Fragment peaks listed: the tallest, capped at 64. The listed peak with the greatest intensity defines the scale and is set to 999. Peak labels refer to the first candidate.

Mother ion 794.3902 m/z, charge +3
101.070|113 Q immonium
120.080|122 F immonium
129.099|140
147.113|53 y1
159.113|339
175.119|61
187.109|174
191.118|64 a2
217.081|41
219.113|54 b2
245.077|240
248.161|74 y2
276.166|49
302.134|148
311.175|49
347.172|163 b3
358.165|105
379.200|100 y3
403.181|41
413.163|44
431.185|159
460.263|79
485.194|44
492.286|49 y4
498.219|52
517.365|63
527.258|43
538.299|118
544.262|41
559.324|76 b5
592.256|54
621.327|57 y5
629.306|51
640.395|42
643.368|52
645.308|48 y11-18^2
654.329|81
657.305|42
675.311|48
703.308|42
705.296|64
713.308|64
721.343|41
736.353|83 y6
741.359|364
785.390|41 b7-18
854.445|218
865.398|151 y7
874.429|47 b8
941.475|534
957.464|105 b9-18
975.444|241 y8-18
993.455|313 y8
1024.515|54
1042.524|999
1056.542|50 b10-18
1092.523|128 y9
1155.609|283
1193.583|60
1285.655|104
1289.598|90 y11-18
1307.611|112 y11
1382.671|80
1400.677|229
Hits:
#1 FAQLVEDATVNTVQEDEIMTK [confident, 99%]
PTMs: none
Chemical formula: C102H165N25O38S
Monoisotopic mass: 2380.1468 Da
Precursor error: +0.8 ppm
Explained intensity: 30%
Bond coverage: 14 of 20
Order taken from the database: F1-A2, L4-V5, E6-A8, T9-V10, N11-T12

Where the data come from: The sample was digested using trypsin.